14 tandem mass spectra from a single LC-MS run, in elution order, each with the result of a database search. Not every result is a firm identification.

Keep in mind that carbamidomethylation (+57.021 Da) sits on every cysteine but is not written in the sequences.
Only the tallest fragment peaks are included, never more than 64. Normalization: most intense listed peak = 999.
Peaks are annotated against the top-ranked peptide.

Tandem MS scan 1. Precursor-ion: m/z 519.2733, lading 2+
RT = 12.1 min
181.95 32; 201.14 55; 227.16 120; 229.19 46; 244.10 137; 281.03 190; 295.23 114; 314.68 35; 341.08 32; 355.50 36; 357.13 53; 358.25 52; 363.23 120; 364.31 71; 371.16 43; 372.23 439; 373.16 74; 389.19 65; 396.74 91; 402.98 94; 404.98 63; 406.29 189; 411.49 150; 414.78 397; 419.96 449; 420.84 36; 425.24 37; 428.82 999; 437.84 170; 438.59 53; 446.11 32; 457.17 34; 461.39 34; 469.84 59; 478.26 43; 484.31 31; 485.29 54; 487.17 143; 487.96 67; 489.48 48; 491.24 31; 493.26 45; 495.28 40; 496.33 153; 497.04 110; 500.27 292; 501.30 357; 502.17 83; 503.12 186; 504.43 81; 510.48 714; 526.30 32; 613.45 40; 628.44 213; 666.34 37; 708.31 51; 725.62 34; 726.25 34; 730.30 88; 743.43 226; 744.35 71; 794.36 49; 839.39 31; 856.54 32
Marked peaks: b2-NH3 227.16, b2 244.10, y2 295.23, b3 372.23, b3 iso1 373.16, b7^2+ 428.82, b4 500.27, precursor-H2O^2+ 510.48, b5 628.44, y5 666.34, b6 743.43, b6 iso1 744.35, y6 794.36, b7-NH3 839.39, b7 856.54
Hits: {"SRQKQDLY": "highly likely"}
Modified residues: none
Elemental formula: C44H72N14O15
Theoretical neutral mass: 1036.5302 Da
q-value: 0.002
Source protein: Cadherin-11 (CDH11, P55287)
Organism: Homo sapiens
Residues whose order the peaks leave open: S1-R2

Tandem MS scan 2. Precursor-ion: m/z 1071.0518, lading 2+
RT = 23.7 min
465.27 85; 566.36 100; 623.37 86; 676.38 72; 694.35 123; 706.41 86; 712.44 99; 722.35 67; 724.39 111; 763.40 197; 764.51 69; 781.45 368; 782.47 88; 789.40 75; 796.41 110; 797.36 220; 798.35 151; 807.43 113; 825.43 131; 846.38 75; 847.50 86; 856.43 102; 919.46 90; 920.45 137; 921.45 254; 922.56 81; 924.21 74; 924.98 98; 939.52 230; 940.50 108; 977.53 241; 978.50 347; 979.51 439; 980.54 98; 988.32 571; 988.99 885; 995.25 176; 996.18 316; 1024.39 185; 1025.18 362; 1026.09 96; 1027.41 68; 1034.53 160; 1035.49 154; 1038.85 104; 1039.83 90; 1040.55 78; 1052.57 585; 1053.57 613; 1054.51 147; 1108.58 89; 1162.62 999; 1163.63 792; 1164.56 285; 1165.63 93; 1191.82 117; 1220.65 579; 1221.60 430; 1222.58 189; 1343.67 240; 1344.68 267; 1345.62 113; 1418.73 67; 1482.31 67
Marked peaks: no assignments
Hits: no peptide assigned

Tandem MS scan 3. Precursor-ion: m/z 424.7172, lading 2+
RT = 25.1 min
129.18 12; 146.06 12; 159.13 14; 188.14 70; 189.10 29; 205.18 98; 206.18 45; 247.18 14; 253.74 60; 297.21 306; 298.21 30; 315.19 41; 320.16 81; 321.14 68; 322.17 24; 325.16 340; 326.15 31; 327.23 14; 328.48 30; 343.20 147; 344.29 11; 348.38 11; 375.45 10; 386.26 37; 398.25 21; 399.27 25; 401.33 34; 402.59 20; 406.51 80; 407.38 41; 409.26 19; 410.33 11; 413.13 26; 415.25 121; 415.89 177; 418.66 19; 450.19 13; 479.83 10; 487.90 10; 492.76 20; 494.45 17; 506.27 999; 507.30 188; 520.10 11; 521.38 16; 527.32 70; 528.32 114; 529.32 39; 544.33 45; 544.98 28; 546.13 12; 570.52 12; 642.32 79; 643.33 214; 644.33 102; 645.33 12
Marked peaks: y4^2+ 253.74, a4 315.19, b4-H2O 325.16, b4 343.20, precursor-H2O^2+ 415.89, y4 506.27, y4 iso1 507.30, b6 527.32
Hits: {"ADGVPSRF": "more likely than not"}

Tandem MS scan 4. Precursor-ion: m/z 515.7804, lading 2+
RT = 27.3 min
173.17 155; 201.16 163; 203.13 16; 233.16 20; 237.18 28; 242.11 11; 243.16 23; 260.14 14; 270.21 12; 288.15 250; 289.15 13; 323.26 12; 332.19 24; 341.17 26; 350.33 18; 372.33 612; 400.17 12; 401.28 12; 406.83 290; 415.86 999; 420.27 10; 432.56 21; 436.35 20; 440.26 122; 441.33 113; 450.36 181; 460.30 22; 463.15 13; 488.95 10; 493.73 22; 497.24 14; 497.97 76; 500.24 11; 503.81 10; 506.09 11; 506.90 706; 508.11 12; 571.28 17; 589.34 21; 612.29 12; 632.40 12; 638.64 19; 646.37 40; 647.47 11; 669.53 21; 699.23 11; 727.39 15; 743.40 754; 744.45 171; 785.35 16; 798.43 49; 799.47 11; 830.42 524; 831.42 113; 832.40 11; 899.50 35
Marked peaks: a2 173.17, b2 201.16, b3 288.15, y7^2+ 372.33, y8-H2O^2+ 406.83, y8^2+ 415.86, b9^2+ 450.36, y4 460.30, precursor-H2O^2+ 506.90, y5 589.34, y6 646.37, y6 iso1 647.47, y7 743.40, y7 iso1 744.45, b8 798.43, b8 iso1 799.47, y8 830.42, y8 iso1 831.42, b9 899.50
Hits: {"SLSPGERATL": "almost certain"}
Modified residues: none
Elemental formula: C43H75N13O16
Theoretical neutral mass: 1029.5455 Da
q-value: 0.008
Residues whose order the peaks leave open: S1-L2, R7-A8

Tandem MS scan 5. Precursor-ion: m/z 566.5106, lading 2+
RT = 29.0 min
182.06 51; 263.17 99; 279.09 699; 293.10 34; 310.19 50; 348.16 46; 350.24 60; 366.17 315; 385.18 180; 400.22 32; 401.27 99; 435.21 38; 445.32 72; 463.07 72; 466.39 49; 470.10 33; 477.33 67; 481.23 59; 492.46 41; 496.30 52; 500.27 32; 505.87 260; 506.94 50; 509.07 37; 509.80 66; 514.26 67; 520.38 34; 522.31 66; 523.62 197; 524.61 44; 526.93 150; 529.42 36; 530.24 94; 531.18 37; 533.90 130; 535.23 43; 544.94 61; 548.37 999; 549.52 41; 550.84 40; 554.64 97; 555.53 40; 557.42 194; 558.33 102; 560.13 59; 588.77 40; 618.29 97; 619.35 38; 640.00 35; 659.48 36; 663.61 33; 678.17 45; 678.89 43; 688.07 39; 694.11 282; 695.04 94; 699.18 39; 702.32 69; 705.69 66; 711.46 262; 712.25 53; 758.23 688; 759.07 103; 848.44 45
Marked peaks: no assignments
Hits: not identified

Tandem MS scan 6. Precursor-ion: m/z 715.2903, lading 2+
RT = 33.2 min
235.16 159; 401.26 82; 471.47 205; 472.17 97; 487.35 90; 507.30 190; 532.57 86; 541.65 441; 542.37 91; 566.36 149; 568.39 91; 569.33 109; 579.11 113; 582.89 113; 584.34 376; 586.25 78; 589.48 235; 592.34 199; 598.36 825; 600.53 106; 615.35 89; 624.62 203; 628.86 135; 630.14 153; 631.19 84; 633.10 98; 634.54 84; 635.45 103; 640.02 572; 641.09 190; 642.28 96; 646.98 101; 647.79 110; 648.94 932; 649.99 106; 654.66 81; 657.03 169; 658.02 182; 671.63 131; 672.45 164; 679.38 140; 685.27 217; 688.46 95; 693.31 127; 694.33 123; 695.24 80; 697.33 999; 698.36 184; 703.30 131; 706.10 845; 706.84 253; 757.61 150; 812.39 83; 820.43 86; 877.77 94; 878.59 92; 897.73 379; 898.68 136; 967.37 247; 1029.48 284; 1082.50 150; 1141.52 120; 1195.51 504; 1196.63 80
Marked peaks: no assignments
Hits: no confident match

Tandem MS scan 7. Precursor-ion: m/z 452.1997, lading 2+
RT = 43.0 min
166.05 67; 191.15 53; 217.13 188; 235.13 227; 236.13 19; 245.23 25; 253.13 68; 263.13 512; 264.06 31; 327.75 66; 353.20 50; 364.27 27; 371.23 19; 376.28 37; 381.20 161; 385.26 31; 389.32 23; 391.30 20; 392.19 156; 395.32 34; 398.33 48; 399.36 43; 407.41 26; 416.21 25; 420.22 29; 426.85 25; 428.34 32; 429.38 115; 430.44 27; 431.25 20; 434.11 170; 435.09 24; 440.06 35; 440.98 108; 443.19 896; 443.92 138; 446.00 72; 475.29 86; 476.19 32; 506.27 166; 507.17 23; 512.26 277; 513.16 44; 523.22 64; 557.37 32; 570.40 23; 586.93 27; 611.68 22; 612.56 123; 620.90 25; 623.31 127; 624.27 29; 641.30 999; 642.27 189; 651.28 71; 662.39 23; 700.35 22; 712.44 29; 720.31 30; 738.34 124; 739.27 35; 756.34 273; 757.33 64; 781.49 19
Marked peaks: y1 166.05, a2 or y2-H2O 235.13, y2 253.13, b2 263.13, y3 381.20, b3 392.19, precursor-H2O^2+ 443.19, y4 512.26, y4 iso1 513.16, b4 523.22, y5-H2O or a5 623.31, y5 641.30, y5 iso1 642.27, b5 651.28, b6-H2O 720.31, b6 738.34, y6 756.34, y6 iso1 757.33
Hits: {"FDEMKSF": "almost certain"}
Modified residues: none
Elemental formula: C41H58N8O13S
Theoretical neutral mass: 902.3844 Da
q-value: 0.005
Source protein: von Willebrand factor (VWF, P04275)
Organism: Homo sapiens
Residues whose order the peaks leave open: none

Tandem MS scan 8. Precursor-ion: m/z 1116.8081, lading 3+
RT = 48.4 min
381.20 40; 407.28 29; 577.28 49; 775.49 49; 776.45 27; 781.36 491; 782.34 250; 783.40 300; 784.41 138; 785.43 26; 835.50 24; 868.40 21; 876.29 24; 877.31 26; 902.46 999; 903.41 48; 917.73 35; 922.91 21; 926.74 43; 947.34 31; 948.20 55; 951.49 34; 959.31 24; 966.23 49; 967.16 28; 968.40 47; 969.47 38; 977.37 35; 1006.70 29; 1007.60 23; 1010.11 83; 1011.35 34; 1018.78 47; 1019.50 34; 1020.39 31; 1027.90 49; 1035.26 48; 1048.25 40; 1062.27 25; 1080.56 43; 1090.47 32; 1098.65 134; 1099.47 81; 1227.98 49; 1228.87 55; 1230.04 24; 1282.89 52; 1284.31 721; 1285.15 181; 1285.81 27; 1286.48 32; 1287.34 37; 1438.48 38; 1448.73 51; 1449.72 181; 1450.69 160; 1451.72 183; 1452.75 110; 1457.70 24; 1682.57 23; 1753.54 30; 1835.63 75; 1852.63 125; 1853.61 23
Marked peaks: no assignments
Hits: no confident match

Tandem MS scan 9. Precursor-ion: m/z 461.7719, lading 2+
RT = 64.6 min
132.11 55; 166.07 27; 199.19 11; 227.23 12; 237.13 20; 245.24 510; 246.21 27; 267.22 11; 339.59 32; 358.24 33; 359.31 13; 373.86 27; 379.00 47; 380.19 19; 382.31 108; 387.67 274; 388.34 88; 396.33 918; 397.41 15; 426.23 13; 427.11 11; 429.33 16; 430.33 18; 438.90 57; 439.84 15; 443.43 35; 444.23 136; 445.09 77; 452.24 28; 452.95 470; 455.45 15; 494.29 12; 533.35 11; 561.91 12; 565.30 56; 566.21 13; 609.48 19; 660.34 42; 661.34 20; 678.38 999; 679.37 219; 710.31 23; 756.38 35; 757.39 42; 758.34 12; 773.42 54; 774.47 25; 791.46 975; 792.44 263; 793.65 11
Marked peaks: y1 132.11, y2 245.24, y3 358.24, b7^2+ 396.33, precursor-H2O^2+ 452.95, b4 494.29, b5 565.30, b5 iso1 566.21, b6-H2O 660.34, b6 678.38, b6 iso1 679.37, b7-H2O 773.42, b7 791.46, b7 iso1 792.44
Hits: {"EHINAILL": "almost certain"}
Modified residues: none
Elemental formula: C42H71N11O12
Theoretical neutral mass: 921.5284 Da
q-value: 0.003
Source protein: Phosphatidylcholine-sterol acyltransferase (LCAT, P04180)
Organism: Homo sapiens
Residues whose order the peaks leave open: E1-N4

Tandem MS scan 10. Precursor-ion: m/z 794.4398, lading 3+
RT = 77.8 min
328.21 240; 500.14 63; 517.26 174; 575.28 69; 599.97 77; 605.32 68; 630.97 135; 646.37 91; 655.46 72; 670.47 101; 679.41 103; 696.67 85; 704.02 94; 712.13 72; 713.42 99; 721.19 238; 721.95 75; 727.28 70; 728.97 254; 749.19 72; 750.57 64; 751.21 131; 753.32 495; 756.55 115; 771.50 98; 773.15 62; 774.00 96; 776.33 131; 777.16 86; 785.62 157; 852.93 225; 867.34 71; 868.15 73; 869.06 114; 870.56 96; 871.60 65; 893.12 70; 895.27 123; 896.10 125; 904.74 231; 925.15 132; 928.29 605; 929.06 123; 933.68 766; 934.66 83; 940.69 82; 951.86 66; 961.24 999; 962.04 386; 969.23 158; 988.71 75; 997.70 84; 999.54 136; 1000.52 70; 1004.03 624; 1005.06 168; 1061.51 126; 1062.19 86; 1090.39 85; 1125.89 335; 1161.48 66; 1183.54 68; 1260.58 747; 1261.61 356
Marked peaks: y11^2+ 599.97, y12-H2O^2+ 655.46, y6 or b7 670.47, y13-H2O^2+ 712.13, b20^3+ 713.42, y13^2+ 721.19, y20^3+ 727.28, b14^2+ 756.55, y7 771.50, y8 870.56, y8 iso1 871.60, b17-H2O^2+ or y16-H2O^2+ 896.10, y17^2+ 940.69, y9 999.54, y9 iso1 1000.52, y19^2+ 1061.51, y20^2+ 1090.39, b21^2+ 1125.89, b11 1183.54
Hits: {"TTGLEAPRDLEAKEVTPRTALL": "almost certain"}
Modified residues: none
Elemental formula: C103H177N29O35
Theoretical neutral mass: 2380.2962 Da
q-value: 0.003
Source protein: Tenascin-X (TNXB, P22105)
Organism: Homo sapiens
Residues whose order the peaks leave open: L4-E5, A6-D9, L10-E11, A12-K13, T16-A20

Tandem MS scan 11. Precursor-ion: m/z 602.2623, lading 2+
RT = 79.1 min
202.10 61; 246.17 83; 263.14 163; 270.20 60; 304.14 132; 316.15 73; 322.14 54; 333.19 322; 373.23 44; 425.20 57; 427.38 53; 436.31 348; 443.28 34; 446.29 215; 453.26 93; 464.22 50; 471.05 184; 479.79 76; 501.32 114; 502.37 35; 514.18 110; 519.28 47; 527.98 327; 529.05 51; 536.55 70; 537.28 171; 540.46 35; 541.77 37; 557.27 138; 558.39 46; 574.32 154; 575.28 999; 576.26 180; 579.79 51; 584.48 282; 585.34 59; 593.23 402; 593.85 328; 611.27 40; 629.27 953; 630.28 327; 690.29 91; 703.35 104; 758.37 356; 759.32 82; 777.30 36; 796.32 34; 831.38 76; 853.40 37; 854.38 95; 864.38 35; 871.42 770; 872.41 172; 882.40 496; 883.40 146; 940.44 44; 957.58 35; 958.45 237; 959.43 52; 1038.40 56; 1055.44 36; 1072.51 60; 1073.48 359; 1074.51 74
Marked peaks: b3-H2O 304.14, y4 427.38, y5 514.18, b6-H2O 557.27, b6-H2O iso1 558.39, b6 575.28, b6 iso1 576.26, precursor-H2O^2+ 593.23, y6-H2O 611.27, y6 629.27, y6 iso1 630.28, b7 690.29, b8 777.30, y9 882.40, y9 iso1 883.40, b11 1038.40
Hits: {"SSFPGVDSSSSF": "almost certain"}
Modified residues: none
Elemental formula: C52H74N12O21
Theoretical neutral mass: 1202.5091 Da
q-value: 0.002
Source protein: Olfactomedin-4 (OLFM4, Q6UX06)
Organism: Homo sapiens
Residues whose order the peaks leave open: S1-F3, P4-V6

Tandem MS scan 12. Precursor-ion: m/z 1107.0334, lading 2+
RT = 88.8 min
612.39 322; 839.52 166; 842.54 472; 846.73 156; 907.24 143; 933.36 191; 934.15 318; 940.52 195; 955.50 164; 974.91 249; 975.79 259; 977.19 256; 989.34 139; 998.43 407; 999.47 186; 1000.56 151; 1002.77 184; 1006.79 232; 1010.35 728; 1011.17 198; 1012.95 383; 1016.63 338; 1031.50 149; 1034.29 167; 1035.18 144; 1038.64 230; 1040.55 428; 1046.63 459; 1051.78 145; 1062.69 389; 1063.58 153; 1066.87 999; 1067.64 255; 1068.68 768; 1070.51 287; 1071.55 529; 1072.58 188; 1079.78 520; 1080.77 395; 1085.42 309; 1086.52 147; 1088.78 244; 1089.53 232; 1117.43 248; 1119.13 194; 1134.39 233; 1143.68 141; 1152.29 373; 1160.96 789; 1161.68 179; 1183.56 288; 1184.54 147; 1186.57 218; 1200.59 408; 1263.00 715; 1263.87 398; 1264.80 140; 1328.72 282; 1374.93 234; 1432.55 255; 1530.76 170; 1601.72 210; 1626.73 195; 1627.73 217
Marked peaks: b5 612.39, b7 839.52, b8 940.52, b17^2+ 1016.63, b9 1071.55, b9 iso1 1072.58, b10-NH3 1183.56, b10-NH3 iso1 1184.54, b10 1200.59, b11 1328.72, b13 1530.76, y13 1601.72, b14-NH3 1626.73, b14-NH3 iso1 1627.73
Hits: {"RQVLDNLTMEKSDLEMQY": "highly likely"}
Modified residues: none
Elemental formula: C93H153N25O33S2
Theoretical neutral mass: 2212.0504 Da
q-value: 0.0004
Source protein: Keratin, type I cytoskeletal 9 (KRT9, P35527)
Organism: Homo sapiens
Residues whose order the peaks leave open: R1-D5, N6-L7, S12-D13, L14-Q17

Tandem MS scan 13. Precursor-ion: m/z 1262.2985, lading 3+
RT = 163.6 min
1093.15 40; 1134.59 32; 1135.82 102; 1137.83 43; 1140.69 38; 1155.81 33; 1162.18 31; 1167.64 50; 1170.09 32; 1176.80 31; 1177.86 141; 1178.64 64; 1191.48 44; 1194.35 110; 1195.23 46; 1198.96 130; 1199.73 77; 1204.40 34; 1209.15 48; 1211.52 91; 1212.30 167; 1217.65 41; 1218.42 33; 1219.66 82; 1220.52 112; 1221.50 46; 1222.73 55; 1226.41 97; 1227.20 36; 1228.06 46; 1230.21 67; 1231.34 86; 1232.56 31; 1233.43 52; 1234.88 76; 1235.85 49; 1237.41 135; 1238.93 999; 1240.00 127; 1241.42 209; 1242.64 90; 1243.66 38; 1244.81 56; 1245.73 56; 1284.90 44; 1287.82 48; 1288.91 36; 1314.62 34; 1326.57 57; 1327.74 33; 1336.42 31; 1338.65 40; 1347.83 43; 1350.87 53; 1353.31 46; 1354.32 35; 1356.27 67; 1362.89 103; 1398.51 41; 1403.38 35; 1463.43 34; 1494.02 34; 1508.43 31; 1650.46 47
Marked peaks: no assignments
Hits: none found

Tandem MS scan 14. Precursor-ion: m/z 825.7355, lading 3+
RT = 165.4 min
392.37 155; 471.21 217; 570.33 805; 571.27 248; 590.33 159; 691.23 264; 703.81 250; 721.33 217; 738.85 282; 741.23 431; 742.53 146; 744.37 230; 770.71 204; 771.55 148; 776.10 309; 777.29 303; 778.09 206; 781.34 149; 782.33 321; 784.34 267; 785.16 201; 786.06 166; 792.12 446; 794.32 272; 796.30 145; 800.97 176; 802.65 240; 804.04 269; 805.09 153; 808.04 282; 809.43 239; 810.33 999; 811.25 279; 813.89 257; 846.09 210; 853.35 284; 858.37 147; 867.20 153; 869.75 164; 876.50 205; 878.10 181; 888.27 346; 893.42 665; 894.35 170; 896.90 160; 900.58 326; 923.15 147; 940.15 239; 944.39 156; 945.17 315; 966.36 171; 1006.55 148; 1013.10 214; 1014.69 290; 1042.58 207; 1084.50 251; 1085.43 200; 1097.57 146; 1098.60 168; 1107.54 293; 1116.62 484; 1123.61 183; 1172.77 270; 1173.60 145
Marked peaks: y3 392.37, b4 471.21, b5 570.33, b5 iso1 571.27, y6 721.33, b14^2+ 792.12, b8 853.35, b16^2+ 878.10, y8 893.42, y8 iso1 894.35, b9 966.36, y9 1006.55, b19^2+ 1042.58, b10 1097.57, b21^2+ 1172.77
Hits: {"VIEEVPGELMQEDLATDDVM(ox)LL": "highly likely"}
Modified residues: oxidation on M20
Elemental formula: C106H175N23O40S2
Theoretical neutral mass: 2474.1808 Da
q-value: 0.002
Residues whose order the peaks leave open: V1-E4, P6-E8, Q11-D13, A15-T16, D17-V19, M20-L21

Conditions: Origin (species): Homo sapiens. Sample conditions: method: Orbitrap Fusion Lumos, chymotrypsin digest, CID. Proteins were digested with chymotrypsin. For these spectra the fragmentation method was CID. Fragments were measured at unit resolution, so match them within 0.5 m/z.